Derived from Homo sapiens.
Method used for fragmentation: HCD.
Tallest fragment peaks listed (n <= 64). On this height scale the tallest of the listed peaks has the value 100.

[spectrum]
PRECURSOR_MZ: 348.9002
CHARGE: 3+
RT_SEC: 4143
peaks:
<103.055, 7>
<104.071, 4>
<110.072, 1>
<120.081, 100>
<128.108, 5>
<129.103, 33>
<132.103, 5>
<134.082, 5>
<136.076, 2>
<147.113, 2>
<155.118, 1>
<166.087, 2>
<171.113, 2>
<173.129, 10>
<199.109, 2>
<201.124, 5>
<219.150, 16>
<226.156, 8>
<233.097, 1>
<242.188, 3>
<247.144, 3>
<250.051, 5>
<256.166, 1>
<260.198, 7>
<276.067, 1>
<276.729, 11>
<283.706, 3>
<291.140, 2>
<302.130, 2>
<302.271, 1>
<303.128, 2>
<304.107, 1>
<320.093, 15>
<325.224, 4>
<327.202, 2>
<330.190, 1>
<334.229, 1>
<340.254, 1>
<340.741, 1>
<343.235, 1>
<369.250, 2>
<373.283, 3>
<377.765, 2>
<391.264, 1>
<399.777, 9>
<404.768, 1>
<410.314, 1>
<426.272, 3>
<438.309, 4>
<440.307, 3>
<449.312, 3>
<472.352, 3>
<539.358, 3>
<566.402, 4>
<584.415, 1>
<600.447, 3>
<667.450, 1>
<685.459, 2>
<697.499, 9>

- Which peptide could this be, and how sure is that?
  FVTPKVIKL (confidence 0.99)

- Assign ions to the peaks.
  132.103 y1 +L, 260.198 y2 +K, 373.283 y3 +I, 472.352 y4 +V, 600.447 y5 +K, 697.499 y6 +P, 399.777 y7²⁺ +T, 449.312 y8²⁺ +V, 247.144 b2 +FV, 242.188 y2-H2O, 340.741 y6-NH3²⁺, 391.264 y7-NH3²⁺, 440.307 y8-H2O²⁺, 219.150 a2, 171.113 int. TP-CO, 173.129 int. VT-CO, 199.109 int. TP, 201.124 int. VT, 226.156 int. PK, 325.224 int. PKV, 327.202 int. TPK, 426.272 int. VTPK, 438.309 int. PKVI, 566.402 int. PKVIK, 120.081 immonium F

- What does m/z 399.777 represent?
  At m/z 399.777: y7²⁺, corresponding to the last 7 residues (TPKVIKL), charge 2+.